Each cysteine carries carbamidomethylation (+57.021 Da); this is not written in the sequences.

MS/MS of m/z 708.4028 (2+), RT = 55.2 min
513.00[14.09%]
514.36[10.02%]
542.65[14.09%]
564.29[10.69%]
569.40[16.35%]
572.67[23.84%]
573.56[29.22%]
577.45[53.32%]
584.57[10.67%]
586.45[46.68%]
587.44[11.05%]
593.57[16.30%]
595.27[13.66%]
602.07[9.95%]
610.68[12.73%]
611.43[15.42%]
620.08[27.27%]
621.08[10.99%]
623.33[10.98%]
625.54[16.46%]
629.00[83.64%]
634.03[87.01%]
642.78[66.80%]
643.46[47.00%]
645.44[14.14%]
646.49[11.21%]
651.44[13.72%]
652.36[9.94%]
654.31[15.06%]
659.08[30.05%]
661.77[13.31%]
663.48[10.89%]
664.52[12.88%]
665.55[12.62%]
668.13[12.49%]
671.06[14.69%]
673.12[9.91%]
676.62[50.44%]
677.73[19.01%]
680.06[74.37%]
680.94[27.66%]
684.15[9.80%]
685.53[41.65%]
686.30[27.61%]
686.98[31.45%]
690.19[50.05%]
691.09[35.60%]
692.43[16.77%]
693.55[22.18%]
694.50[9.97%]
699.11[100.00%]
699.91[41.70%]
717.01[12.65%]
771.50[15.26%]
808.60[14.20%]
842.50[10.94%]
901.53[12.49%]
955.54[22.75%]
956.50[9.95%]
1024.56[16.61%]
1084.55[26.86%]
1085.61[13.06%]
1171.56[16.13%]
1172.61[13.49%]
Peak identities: 586.45 is b10²⁺, 645.44 is y6, 659.08 is y11²⁺, 699.11 is precursor-H2O²⁺, 771.50 is b6, 842.50 is b7, 955.54 is b8, 956.50 is b8+i, 1084.55 is b9, 1085.61 is b9+i, 1171.56 is b10, 1172.61 is b10+i
Rank 1: VPIKWM[Oxidation]ALESIL (confidence 0.98)
PTMs: oxidation on M6; Formula: C67H110N14O17S; Mass error: +1.2 ppm; Bond coverage: 6 of 11; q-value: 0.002; Observed mass: 1414.791 Da

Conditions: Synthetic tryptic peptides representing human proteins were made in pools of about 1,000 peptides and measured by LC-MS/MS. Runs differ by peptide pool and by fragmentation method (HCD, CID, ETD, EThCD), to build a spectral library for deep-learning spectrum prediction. Sample details: run type: standard; material: synthetic tryptic peptide pool. Recorded with CID fragmentation (instrument: Orbitrap Fusion ETD). Low-resolution MS/MS; allow 0.5 m/z on fragment masses. These are synthetic peptides, not a digest.